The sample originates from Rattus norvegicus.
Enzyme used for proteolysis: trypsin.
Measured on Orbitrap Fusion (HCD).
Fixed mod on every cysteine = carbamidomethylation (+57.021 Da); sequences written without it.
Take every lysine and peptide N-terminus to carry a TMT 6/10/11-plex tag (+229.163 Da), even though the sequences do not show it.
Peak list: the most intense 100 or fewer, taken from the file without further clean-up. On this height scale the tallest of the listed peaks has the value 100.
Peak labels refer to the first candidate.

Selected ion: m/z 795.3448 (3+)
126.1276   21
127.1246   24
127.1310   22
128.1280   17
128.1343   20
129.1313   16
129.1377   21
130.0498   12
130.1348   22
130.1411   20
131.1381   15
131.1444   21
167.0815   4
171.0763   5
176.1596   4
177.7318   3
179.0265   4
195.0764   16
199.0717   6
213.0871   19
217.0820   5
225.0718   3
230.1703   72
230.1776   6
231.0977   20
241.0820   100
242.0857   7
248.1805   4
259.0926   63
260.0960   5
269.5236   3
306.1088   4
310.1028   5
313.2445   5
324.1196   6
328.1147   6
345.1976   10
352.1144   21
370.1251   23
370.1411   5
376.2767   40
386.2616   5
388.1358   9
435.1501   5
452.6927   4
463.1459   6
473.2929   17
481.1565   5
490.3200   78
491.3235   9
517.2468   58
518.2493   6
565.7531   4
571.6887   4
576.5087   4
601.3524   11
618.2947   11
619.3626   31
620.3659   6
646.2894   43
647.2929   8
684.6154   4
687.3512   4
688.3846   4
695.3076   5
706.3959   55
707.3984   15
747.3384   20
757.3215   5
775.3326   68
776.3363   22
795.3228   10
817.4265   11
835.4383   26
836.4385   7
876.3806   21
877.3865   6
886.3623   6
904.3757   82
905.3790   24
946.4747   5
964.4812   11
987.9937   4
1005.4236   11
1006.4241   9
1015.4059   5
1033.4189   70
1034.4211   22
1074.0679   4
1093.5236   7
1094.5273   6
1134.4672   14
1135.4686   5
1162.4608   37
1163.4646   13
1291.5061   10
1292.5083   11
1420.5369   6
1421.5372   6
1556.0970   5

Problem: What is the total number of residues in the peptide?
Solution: Residues: 16.

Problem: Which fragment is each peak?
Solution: 126.1276 (reporter ion); 127.1246 (reporter ion); 127.1310 (reporter ion); 128.1280 (reporter ion); 128.1343 (reporter ion); 129.1313 (reporter ion); 129.1377 (reporter ion); 130.1348 (reporter ion); 130.1411 (reporter ion); 131.1381 (reporter ion); 131.1444 (reporter ion); 199.0717 (ES-H2O internal); 217.0820 (ES internal); 230.1703 (cleaved tag); 231.0977 (EE-CO internal); 241.0820 (EE-H2O internal); 242.0857 (EE-H2O internal 13C); 259.0926 (EE internal); 260.0960 (EE internal 13C); 345.1976 (b1); 370.1251 (EEE-H2O internal); 376.2767 (y1); 388.1358 (EEE internal); 473.2929 (y2-NH3); 490.3200 (y2); 491.3235 (y2 13C); 517.2468 (b3); 518.2493 (b3 13C); 601.3524 (y3-H2O); 618.2947 (a4); 619.3626 (y3); 620.3659 (y3 13C); 646.2894 (b4); 647.2929 (b4 13C); 688.3846 (y4-H2O); 706.3959 (y4); 707.3984 (y4 13C); 747.3384 (a5); 757.3215 (b5-H2O); 775.3326 (b5); 776.3363 (b5 13C); 817.4265 (y5-H2O); 835.4383 (y5); 836.4385 (y5 13C); 876.3806 (a6); 877.3865 (a6 13C); 886.3623 (b6-H2O); 904.3757 (b6); 905.3790 (b6 13C); 946.4747 (y6-H2O); 964.4812 (y6); 1005.4236 (a7); 1006.4241 (a7 13C); 1015.4059 (b7-H2O); 1033.4189 (b7); 1034.4211 (b7 13C); 1093.5236 (y7); 1094.5273 (y7 13C); 1134.4672 (a8); 1135.4686 (a8 13C); 1162.4608 (b8); 1163.4646 (b8 13C); 1291.5061 (b9); 1292.5083 (b9 13C); 1420.5369 (b10); 1421.5372 (b10 13C)

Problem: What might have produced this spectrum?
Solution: DGDEEEEEEEEESENK 0.99

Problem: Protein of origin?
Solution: Zinc finger E-box binding homeobox 2 (Zeb2, A0A8I6GES1), residues 1243 to 1258 (other genes whose proteins hold it: 1).

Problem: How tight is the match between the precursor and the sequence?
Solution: The calculated m/z comes out at 795.3432, for an error of +2.1 ppm.